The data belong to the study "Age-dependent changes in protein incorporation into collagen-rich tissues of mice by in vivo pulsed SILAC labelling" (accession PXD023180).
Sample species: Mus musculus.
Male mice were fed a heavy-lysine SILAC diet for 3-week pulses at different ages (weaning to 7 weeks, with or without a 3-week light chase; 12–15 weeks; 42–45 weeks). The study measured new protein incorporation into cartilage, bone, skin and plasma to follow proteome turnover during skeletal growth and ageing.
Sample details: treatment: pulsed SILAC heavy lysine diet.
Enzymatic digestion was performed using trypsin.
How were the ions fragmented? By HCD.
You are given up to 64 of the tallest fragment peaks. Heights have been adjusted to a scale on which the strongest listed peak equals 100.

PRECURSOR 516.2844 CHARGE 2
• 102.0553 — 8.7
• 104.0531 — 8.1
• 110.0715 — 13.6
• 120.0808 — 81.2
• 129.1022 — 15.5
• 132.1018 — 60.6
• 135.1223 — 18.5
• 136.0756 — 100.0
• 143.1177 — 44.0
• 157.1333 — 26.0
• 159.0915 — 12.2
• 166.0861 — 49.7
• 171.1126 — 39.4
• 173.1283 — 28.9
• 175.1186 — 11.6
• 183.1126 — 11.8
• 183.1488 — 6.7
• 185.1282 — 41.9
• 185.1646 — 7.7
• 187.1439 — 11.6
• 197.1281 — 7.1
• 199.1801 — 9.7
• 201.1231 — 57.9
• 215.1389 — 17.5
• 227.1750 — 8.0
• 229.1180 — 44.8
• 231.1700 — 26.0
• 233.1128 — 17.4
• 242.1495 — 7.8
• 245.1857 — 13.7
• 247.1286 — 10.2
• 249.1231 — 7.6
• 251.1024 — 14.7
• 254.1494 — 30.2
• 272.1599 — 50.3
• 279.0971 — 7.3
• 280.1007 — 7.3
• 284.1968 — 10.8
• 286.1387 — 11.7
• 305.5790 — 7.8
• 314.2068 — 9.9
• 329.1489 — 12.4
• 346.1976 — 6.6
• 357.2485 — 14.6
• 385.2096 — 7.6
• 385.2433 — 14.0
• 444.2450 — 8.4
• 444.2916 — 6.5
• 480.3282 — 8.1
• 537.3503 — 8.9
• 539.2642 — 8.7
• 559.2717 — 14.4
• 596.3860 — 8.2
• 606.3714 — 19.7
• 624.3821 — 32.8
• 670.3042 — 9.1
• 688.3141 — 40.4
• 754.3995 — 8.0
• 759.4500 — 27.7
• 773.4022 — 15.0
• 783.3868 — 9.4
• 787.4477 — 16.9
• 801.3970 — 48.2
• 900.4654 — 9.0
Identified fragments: y1 at 132.1018; y2 at 231.1700; b4 at 444.2450; b5 at 559.2717; b6 at 688.3141; b7 at 801.3970; b8 at 900.4654; b6-H2O at 670.3042; b7-H2O at 783.3868; a7 at 773.4022; imm E at 102.0553
Ranked matches:
1. KSDIDEIVL: secure
Modified residues: none
Chemical formula: C45H78N10O17
Calculated mass: 1030.5546 Da
Mass error: -0.4 ppm
Bonds covered: 5 of 8
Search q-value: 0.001
Organism: Mus musculus
Observed mass: 1030.554 Da
Termini: one end was not made by the enzyme